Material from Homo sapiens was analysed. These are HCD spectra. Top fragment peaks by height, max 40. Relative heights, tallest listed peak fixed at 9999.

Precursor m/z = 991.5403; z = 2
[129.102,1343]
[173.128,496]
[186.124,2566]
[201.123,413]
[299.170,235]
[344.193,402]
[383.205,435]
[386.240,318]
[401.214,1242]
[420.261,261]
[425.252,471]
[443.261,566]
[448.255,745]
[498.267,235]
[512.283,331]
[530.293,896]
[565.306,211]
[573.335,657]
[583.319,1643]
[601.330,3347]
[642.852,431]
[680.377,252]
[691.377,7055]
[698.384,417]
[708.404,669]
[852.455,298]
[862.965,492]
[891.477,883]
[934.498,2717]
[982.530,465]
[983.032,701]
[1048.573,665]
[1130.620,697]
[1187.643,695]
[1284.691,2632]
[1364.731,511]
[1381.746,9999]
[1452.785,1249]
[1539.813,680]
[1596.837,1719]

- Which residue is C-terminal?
  It is tyrosine (Y).

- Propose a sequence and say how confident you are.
  * SLGKGSAPPGPVPEGSIRIY 0.99

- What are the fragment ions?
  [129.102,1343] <?>
[173.128,496] <a2>
[186.124,2566] <internal GK>
[201.123,413] <b2>
[299.170,235] <?>
[344.193,402] <internal KGSA>
[383.205,435] <?>
[386.240,318] <b4>
[401.214,1242] <?>
[420.261,261] <?>
[425.252,471] <b5-H2O>
[443.261,566] <b5>
[448.255,745] <internal PPGPV>
[498.267,235] <?>
[512.283,331] <b6-H2O>
[530.293,896] <b6>
[565.306,211] <?>
[573.335,657] <a7>
[583.319,1643] <b7-H2O>
[601.330,3347] <b7>
[642.852,431] <y12++>
[680.377,252] <b8-H2O>
[691.377,7055] <y13++>
[698.384,417] <b8>
[708.404,669] <y6>
[852.455,298] <b10>
[862.965,492] <y17++>
[891.477,883] <y18++>
[934.498,2717] <y8>
[982.530,465] <parent-H2O++>
[983.032,701] <parent-NH3++>
[1048.573,665] <b12>
[1130.620,697] <y10>
[1187.643,695] <y11>
[1284.691,2632] <y12>
[1364.731,511] <y13-NH3>
[1381.746,9999] <y13>
[1452.785,1249] <y14>
[1539.813,680] <y15>
[1596.837,1719] <y16>

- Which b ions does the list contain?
  b2, b4, b5, b6, b7, b8, b10 and b12.

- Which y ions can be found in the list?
  y6, y8, y10, y11, y12, y13, y14, y15, y16, y17 and y18.

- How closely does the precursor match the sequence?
  The calculated value is m/z 991.5389, and the resulting error is +1.4 ppm.